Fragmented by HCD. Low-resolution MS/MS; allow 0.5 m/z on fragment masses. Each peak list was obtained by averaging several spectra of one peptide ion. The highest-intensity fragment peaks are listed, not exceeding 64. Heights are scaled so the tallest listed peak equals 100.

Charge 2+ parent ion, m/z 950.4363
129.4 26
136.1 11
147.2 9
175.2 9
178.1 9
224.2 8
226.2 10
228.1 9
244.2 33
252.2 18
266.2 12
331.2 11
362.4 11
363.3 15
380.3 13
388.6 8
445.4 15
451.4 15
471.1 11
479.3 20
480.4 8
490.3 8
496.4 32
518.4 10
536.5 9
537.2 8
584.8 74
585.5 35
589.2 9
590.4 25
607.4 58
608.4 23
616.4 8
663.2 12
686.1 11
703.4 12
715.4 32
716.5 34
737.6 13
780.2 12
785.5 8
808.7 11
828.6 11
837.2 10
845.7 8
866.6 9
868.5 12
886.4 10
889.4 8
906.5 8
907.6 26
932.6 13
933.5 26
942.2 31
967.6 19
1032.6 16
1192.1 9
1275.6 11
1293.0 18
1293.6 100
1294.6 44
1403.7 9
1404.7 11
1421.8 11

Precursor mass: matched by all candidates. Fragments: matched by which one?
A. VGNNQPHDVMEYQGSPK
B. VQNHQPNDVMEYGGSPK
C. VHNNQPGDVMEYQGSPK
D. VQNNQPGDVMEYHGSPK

B, that is, VQNHQPNDVMEYGGSPK. The b and y ion matches total 7 for A, 20 for B, 7 for C and 10 for D.

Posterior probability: 0.99
Peak labels: 1293.6 -> y12, 607.4 -> b5, 1294.6 -> y12 M+1, 244.2 -> y2, 933.5 -> b8, 590.4 -> b5-NH3 or y6-H2O, 608.4 -> y6, 479.3 -> b4, 967.6 -> y9, 1032.6 -> b9, 451.4 -> a4, 445.4 -> y5, 780.2 -> y14++, 868.5 -> y8, 1275.6 -> b11-NH3 or y12-H2O, 136.1 -> Y immonium, 1404.7 -> y13-NH3, 331.2 -> y3, 1421.8 -> y13, 837.2 -> y15++, 226.2 -> y2-H2O, 147.2 -> y1, 228.1 -> b2, 1403.7 -> y13-H2O, 785.5 -> b14++, 480.4 -> b4 M+1